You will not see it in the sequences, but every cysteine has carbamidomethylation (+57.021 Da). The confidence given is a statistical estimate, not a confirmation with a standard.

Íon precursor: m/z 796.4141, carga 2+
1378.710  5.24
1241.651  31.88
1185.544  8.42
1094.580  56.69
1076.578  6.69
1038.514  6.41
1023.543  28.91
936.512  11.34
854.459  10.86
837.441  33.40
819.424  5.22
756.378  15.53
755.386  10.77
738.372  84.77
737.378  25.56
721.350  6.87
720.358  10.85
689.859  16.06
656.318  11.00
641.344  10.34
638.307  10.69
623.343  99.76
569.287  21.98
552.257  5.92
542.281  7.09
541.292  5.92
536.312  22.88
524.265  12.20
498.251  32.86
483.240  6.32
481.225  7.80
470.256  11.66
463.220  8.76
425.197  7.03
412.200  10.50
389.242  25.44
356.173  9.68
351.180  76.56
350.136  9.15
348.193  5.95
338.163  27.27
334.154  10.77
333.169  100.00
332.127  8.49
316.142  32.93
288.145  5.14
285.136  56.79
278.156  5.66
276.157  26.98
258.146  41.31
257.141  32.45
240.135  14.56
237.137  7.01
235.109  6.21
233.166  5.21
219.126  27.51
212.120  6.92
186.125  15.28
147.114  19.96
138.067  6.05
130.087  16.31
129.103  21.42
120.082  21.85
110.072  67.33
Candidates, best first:
  NVHFASVVN(deam)SFIEK [confident]
Modified residues: deamidation on N9
Chemical formula: C73H110N18O22
Monoisotopic mass: 1590.8042 Da
Mass error: +5.9 ppm
Intensity explained: 85%
Taxon: Homo sapiens
Neutral mass: 1590.814 Da
Residues the ladder does not order: N1-V2
Peak identities:
1378.710  5.24 [y12]
1241.651  31.88 [y11]
1185.544  8.42 [?]
1094.580  56.69 [y10]
1076.578  6.69 [y10-H2O]
1038.514  6.41 [b10-H2O]
1023.543  28.91 [y9]
936.512  11.34 [y8]
854.459  10.86 [b8]
837.441  33.40 [y7]
819.424  5.22 [y7-H2O]
756.378  15.53 [?]
755.386  10.77 [b7]
738.372  84.77 [y6]
737.378  25.56 [b7-H2O]
721.350  6.87 [y6-NH3]
720.358  10.85 [y6-H2O]
689.859  16.06 [y12++]
656.318  11.00 [b6]
641.344  10.34 [?]
638.307  10.69 [b6-H2O]
623.343  99.76 [y5]
569.287  21.98 [b5]
552.257  5.92 [b5-NH3]
542.281  7.09 [?]
541.292  5.92 [a5]
536.312  22.88 [y4]
524.265  12.20 [?]
498.251  32.86 [b4]
483.240  6.32 [?]
481.225  7.80 [b4-NH3]
470.256  11.66 [a4]
463.220  8.76 [int. N(deam)SFI]
425.197  7.03 [?]
412.200  10.50 [?]
389.242  25.44 [y3]
356.173  9.68 [int. HFA]
351.180  76.56 [b3]
350.136  9.15 [int. N(deam)SF]
348.193  5.95 [int. SFI]
338.163  27.27 [?]
334.154  10.77 [b3-NH3]
333.169  100.00 [b3-H2O]
332.127  8.49 [int. N(deam)SF-H2O]
316.142  32.93 [?]
288.145  5.14 [?]
285.136  56.79 [int. HF]
278.156  5.66 [?]
276.157  26.98 [y2]
258.146  41.31 [y2-H2O]
257.141  32.45 [int. HF-CO]
240.135  14.56 [?]
237.137  7.01 [int. VH]
235.109  6.21 [int. SF]
233.166  5.21 [?]
219.126  27.51 [?]
212.120  6.92 [?]
186.125  15.28 [a2]
147.114  19.96 [y1]
138.067  6.05 [?]
130.087  16.31 [y1-NH3]
129.103  21.42 [y1-H2O]
120.082  21.85 [imm F]
110.072  67.33 [imm H]

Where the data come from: Sample organism: Homo sapiens. The protease here was trypsin. Fragmentation was done with HCD.